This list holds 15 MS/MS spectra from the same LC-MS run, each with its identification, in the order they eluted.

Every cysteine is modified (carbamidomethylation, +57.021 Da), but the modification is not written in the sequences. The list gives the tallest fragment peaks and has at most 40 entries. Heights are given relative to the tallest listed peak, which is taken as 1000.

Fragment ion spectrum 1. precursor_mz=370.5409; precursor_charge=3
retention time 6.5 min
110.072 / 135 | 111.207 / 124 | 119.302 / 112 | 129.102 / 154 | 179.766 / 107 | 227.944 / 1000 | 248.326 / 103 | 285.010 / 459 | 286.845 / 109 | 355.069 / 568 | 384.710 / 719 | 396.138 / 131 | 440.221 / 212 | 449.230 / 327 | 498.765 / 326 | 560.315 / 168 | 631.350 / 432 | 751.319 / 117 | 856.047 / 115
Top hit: IVEHAEKQR (very strong)
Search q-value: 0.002
Order not fixed by the main ion series: E6-R9
Labelled peaks: y(4) 560.315; y(5) 631.350; y(6) 2+ 384.710; y(7) 2+ 449.230; y(8) 2+ 498.765; y(7)-H2O 2+ 440.221; imm(H) 110.072

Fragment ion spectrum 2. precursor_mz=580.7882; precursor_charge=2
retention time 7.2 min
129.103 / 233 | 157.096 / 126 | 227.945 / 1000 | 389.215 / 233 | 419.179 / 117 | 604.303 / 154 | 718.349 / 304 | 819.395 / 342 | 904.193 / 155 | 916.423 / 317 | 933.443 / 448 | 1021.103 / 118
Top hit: AGVNTNSQNQK (very strong)
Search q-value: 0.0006
Order not fixed by the main ion series: A1-V3, S7-Q8, N9-K11
Labelled peaks: y(3) 389.215; y(5) 604.303; y(6) 718.349; y(7) 819.395; y(8) 933.443; y(1)-H2O 129.103; y(8)-NH3 916.423; int. GV 157.096

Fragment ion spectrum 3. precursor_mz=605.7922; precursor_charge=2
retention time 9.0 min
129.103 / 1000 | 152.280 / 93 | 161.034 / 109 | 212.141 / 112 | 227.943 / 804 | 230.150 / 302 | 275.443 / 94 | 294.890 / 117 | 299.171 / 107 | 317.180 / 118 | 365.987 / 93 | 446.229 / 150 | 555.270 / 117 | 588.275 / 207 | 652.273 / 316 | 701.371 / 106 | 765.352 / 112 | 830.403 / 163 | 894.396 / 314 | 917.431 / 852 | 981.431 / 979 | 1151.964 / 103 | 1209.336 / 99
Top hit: TKSEISEM[+15.9949]NR (very strong)
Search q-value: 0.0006
Organism: Heterocephalus glaber
Order not fixed by the main ion series: S6-R10
Labelled peaks: y(5) 652.273; y(6) 765.352; y(7) 894.396; y(8) 981.431; y(9) 2+ 555.270; b(2) 230.150; b(3) 317.180; b(4) 446.229; y(5)-CH4SO 588.275; y(7)-CH4SO 830.403; y(8)-CH4SO 917.431; b(2)-H2O 212.141; b(3)-H2O 299.171

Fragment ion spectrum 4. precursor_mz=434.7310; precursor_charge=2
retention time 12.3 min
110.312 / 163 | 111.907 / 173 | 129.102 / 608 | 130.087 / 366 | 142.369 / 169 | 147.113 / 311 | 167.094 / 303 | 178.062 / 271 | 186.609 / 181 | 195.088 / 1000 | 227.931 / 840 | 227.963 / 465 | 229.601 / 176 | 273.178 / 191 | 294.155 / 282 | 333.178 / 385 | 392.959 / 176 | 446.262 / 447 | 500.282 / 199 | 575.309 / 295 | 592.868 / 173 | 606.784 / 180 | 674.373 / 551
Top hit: GHVEIGEK (very strong)
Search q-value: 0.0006
Order not fixed by the main ion series: G1-H2, G6-E7
Labelled peaks: y(1) 147.113; y(3) 333.178; y(4) 446.262; y(5) 575.309; y(6) 674.373; b(2) 195.088; b(3) 294.155; y(1)-H2O 129.102; y(1)-NH3 130.087; a(2) 167.094

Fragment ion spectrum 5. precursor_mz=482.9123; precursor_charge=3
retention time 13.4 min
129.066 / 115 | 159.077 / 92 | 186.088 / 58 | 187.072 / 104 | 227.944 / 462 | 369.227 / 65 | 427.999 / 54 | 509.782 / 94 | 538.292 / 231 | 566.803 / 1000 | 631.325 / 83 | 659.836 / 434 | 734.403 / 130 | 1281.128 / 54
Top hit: GAGEGGGARPNPGPPR (strong)
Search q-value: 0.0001
Organism: Heterocephalus glaber
Order not fixed by the main ion series: G1-A2, G7-R9, P10-G13, P14-R16
Labelled peaks: y(3) 369.227; y(7) 734.403; y(10) 2+ 509.782; y(11) 2+ 538.292; y(12) 2+ 566.803; y(13) 2+ 631.325; y(14) 2+ 659.836; b(2) 129.066; b(3) 186.088; int. GE-CO 159.077; int. GE 187.072

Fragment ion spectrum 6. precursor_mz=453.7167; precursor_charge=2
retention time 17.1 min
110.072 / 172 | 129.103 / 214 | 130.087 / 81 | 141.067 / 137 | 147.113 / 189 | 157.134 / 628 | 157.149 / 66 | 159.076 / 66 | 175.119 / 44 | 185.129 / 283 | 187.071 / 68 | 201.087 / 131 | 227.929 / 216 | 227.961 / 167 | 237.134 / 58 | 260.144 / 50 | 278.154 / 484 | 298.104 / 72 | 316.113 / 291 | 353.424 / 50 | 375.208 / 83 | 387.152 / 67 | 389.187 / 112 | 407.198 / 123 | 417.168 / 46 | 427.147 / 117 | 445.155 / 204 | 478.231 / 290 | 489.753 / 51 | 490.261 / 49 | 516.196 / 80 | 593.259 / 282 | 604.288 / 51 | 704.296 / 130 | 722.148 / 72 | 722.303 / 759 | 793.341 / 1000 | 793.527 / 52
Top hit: LAEDAEMK (very strong)
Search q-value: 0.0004
Order not fixed by the main ion series: none
Labelled peaks: y(1) 147.113; y(2) 278.154; y(3) 407.198; y(4) 478.231; y(5) 593.259; y(6) 722.303; y(7) 793.341; b(2) 185.129; y(1)-H2O 129.103; y(1)-NH3 130.087; y(2)-H2O 260.144; y(3)-H2O 389.187; y(6)-H2O 704.296; a(2) 157.134; int. DA-CO 159.076; int. DA 187.071; int. AE 201.087; int. AED-H2O 298.104; int. AED 316.113; int. AEDA 387.152; int. EDAE 445.155

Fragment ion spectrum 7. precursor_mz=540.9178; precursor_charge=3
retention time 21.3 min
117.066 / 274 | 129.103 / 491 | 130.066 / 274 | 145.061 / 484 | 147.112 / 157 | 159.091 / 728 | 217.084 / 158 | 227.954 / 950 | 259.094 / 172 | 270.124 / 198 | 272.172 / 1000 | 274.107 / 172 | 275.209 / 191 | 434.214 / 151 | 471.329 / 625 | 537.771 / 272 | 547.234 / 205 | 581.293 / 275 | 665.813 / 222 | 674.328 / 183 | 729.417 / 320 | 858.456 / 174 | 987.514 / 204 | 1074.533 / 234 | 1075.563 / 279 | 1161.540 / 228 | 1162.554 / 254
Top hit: SGEWSSEEEEPVKK (very strong)
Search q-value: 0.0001
Order not fixed by the main ion series: S1-G2, P11-V12
Labelled peaks: y(1) 147.112; y(2) 275.209; y(4) 471.329; y(6) 729.417; y(7) 858.456; y(8) 987.514; y(9) 1074.533; y(9) 2+ 537.771; y(10) 2+ 581.293; y(11) 2+ 674.328; b(2) 145.061; b(3) 274.107; y(1)-H2O 129.103; y(11)-NH3 2+ 665.813; a(2) 117.066; int. SE 217.084; int. EE 259.094; imm(W) 159.091

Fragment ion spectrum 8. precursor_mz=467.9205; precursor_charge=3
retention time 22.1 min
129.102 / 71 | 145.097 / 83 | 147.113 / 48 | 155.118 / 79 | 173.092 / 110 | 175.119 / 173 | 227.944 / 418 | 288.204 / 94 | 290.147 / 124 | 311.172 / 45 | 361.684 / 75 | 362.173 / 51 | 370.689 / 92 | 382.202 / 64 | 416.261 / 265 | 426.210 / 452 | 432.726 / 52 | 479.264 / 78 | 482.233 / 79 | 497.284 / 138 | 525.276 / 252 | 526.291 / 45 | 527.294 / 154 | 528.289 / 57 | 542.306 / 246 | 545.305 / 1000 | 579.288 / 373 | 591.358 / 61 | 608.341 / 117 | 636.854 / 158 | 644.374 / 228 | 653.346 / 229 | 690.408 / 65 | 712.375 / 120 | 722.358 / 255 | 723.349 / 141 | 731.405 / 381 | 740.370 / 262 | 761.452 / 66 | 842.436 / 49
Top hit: EGTRVQSVEQIR (very strong)
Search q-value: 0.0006
Order not fixed by the main ion series: T3-Q6
Labelled peaks: y(1) 175.119; y(2) 288.204; y(3) 416.261; y(4) 545.305; y(5) 644.374; y(6) 731.405; y(10) 2+ 608.341; y(11) 2+ 636.854; y(4)-H2O 527.294; y(7)-NH3 842.436; b(4)-H2O 426.210; b(5)-H2O 525.276; b(7)-H2O 740.370; b(7)-H2O 2+ 370.689

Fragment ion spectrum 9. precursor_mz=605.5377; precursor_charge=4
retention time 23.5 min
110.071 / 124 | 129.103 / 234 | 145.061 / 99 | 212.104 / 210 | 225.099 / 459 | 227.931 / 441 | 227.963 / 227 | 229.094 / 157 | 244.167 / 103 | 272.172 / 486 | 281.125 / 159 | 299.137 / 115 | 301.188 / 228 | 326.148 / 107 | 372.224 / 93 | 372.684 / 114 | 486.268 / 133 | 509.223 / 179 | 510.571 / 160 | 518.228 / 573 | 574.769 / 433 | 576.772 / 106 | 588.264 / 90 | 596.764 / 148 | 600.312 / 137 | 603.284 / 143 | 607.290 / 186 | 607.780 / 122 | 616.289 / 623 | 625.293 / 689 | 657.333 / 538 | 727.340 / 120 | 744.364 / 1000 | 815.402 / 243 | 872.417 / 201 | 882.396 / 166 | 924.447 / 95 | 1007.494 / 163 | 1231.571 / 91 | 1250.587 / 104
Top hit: SHTSEGAHLDITPNSGASGNNAGPK (very strong)
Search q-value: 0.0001
Order not fixed by the main ion series: S1-H2, S4-D10, P13-S15, P24-K25
Labelled peaks: y(2) 244.167; y(3) 301.188; y(4) 372.224; y(5) 486.268; y(6) 600.312; y(7) 657.333; y(8) 744.364; y(8) 2+ 372.684; y(9) 815.402; y(10) 872.417; b(2) 225.099; b(3) 326.148; b(10) 2+ 518.228; b(11) 2+ 574.769; b(12) 2+ 625.293; b(18) 3+ 588.264; b(19) 3+ 607.290; y(1)-H2O 129.103; y(8)-NH3 727.340; y(13)-H2O 2+ 576.772; b(10)-H2O 2+ 509.223; b(12)-H2O 1231.571; b(12)-H2O 2+ 616.289; int. SG 145.061; int. PN 212.104; int. NN 229.094; int. PNS-H2O 281.125; int. PNS 299.137; imm(H) 110.071

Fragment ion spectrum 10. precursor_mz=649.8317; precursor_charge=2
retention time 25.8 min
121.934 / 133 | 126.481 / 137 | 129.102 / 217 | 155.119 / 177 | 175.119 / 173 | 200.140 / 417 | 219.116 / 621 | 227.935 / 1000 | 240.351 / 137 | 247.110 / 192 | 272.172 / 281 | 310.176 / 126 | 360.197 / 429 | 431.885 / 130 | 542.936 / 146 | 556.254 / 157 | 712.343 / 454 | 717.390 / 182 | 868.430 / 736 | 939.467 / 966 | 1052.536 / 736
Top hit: M[+15.9949]VLAGVGVEHDR (very strong)
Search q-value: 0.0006
Order not fixed by the main ion series: M1-V2, G5-V6, G7-V8, E9-D11
Labelled peaks: y(1) 175.119; y(4) 556.254; y(6) 712.343; y(8) 868.430; y(9) 939.467; y(10) 1052.536; b(2) 247.110; b(3) 360.197; a(2) 219.116

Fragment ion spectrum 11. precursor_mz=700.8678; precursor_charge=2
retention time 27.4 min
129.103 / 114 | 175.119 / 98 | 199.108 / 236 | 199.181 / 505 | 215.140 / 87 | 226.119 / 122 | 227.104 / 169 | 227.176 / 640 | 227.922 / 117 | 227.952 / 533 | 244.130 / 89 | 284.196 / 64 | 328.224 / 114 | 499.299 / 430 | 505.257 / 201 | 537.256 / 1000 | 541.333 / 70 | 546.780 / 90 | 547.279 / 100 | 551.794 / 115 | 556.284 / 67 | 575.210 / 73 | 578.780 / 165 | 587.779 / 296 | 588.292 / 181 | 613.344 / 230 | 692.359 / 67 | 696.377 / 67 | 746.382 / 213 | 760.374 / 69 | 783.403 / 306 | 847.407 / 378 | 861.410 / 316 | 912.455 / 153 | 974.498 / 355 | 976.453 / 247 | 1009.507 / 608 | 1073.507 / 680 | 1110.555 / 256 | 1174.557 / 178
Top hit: ILTPESM[+15.9949]NPQVR (very strong)
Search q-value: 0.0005
Order not fixed by the main ion series: P9-V11
Labelled peaks: y(1) 175.119; y(4) 499.299; y(5) 613.344; y(6) 760.374; y(7) 847.407; y(8) 976.453; y(9) 1073.507; y(9) 2+ 537.256; y(10) 1174.557; y(10) 2+ 587.779; b(2) 227.176; b(3) 328.224; y(6)-CH4SO 696.377; y(8)-CH4SO 912.455; y(9)-CH4SO 1009.507; y(9)-CH4SO 2+ 505.257; y(10)-CH4SO 1110.555; y(10)-H2O 2+ 578.780; a(2) 199.181; parent-NH3 2+ 692.359; int. TP 199.108; int. LT 215.140; int. PQ 226.119; int. PE 227.104; int. PESM[+15.9949]N 575.210

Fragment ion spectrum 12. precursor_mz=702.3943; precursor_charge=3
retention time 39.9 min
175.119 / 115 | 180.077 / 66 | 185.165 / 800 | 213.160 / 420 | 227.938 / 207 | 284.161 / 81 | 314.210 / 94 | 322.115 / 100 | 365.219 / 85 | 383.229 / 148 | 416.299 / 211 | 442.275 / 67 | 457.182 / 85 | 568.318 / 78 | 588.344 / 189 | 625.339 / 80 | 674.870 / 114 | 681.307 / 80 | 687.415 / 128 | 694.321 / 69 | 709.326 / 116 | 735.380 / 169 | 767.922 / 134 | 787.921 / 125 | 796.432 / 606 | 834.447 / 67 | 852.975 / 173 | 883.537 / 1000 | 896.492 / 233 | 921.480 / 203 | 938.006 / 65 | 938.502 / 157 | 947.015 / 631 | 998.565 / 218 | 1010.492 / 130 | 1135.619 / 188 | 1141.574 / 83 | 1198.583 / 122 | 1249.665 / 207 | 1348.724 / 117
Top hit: LVTSIGSVVNHDPVVGDKLR (very strong)
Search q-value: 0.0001
Order not fixed by the main ion series: L1-V2, S7-V8, P13-V14, G16-D17, K18-L19
Labelled peaks: y(1) 175.119; y(3) 416.299; y(5) 588.344; y(6) 687.415; y(8) 883.537; y(8) 2+ 442.275; y(9) 998.565; y(10) 1135.619; y(10) 2+ 568.318; y(11) 1249.665; y(11) 2+ 625.339; y(12) 1348.724; y(12) 2+ 674.870; y(14) 2+ 767.922; y(15) 2+ 796.432; y(16) 2+ 852.975; y(17) 2+ 896.492; y(18) 2+ 947.015; b(2) 213.160; b(3) 314.210; y(18)-H2O 2+ 938.006; y(18)-NH3 2+ 938.502; b(4)-H2O 383.229; a(2) 185.165

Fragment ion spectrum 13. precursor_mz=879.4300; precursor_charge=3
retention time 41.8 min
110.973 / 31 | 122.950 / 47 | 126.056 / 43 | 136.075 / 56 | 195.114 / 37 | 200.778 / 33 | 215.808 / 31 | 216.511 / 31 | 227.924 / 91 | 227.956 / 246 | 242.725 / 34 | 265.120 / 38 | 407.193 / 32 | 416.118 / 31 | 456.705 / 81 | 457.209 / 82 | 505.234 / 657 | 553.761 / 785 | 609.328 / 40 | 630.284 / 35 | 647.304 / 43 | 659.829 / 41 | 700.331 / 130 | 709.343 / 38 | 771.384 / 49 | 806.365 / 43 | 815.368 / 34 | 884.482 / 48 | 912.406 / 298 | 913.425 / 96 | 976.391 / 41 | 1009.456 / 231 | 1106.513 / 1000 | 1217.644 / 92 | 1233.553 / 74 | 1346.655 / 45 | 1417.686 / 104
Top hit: SSSTGNLLDKDDLAIPPPDYSTSSR (strong)
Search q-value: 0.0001
Order not fixed by the main ion series: S1-L7, L8-D12, Y20-R25
Labelled peaks: y(6) 700.331; y(7) 815.368; y(8) 912.406; y(8) 2+ 456.705; y(9) 1009.456; y(9) 2+ 505.234; y(10) 1106.513; y(10) 2+ 553.761; b(7) 647.304; b(12) 1233.553; b(13) 1346.655; b(14) 1417.686; b(14) 2+ 709.343; b(7)-NH3 630.284; int. PP 195.114; int. PPPD 407.193; imm(Y) 136.075; y(8) 2+ isotope 457.209

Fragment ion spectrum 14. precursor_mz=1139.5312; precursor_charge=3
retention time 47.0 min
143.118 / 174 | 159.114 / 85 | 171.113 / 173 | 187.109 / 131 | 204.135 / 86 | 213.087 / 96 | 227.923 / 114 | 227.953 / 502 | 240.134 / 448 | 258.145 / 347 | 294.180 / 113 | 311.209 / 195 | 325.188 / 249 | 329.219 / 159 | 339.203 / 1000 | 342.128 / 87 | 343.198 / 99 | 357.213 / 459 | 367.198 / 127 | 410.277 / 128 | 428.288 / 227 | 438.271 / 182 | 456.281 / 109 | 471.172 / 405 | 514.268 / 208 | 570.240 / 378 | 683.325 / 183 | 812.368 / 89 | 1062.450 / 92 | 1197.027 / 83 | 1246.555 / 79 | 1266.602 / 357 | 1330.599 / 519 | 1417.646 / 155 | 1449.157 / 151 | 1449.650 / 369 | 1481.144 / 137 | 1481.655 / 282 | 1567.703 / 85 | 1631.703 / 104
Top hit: GLSVVPDEEVIEM[+15.9949]YEGSHVPLEQM[+15.9949]SDFYGK (strong)
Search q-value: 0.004
Organism: Heterocephalus glaber
Order not fixed by the main ion series: G1-L2, P6-V19, P20-D26, G29-K30
Labelled peaks: y(2) 204.135; y(3) 367.198; y(4) 514.268; y(11) 1330.599; y(25) 2+ 1481.144; b(2) 171.113; b(3) 258.145; b(4) 357.213; b(5) 456.281; y(2)-NH3 187.109; y(11)-CH4SO 1266.602; b(3)-H2O 240.134; b(4)-H2O 339.203; b(5)-H2O 438.271; a(2) 143.118; a(4) 329.219; a(5) 428.288; int. PD 213.087; int. PDE 342.128; int. PDEE 471.172; int. PDEEV 570.240; int. PDEEVI 683.325; y(25) 2+ isotope 1481.655

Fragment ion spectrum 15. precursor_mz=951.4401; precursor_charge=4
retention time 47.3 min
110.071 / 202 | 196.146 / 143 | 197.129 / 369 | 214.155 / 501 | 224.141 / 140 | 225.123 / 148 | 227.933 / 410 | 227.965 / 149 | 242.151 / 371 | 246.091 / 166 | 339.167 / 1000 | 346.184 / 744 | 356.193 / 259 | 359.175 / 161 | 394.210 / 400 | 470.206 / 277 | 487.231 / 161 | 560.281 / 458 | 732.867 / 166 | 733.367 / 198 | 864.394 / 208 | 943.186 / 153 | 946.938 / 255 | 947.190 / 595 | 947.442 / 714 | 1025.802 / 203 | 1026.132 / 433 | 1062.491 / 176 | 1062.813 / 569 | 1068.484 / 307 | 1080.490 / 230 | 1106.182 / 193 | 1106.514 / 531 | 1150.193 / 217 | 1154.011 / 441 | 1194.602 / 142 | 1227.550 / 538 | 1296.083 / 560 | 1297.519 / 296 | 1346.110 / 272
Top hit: QLNMIQNAEAVHFFCNYEESRGNYLVDVDGNR (strong)
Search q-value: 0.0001
Order not fixed by the main ion series: Q1-L2, N7-V11, C15-E19, S20-D27, V28-D29, G30-R32
Labelled peaks: y(3) 346.184; y(5) 560.281; y(13) 2+ 732.867; y(18) 2+ 1080.490; y(19) 2+ 1154.011; y(20) 2+ 1227.550; y(21) 2+ 1296.083; y(21) 3+ 864.394; y(26) 3+ 1025.802; y(27) 3+ 1068.484; y(28) 3+ 1106.182; b(2) 242.151; b(3) 356.193; b(4) 487.231; b(2)-H2O 224.141; b(2)-NH3 225.123; b(3)-NH3 339.167; b(4)-NH3 470.206; b(11)-H2O 1194.602; a(2) 214.155; parent-H2O 4+ 946.938; parent-NH3 4+ 947.190; int. NM 246.091; int. LNM 359.175; imm(H) 110.071; y(13) 2+ isotope 733.367; parent-NH3 4+ isotope 947.442; y(26) 3+ isotope 1026.132; y(28) 3+ isotope 1106.514

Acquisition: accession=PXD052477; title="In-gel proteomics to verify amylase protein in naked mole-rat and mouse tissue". The study's record names Mus musculus and Heterocephalus glaber. The proteins underwent trypsin digestion. The peptide ions were fragmented by HCD; the mass spectrometer was Orbitrap Exploris 480.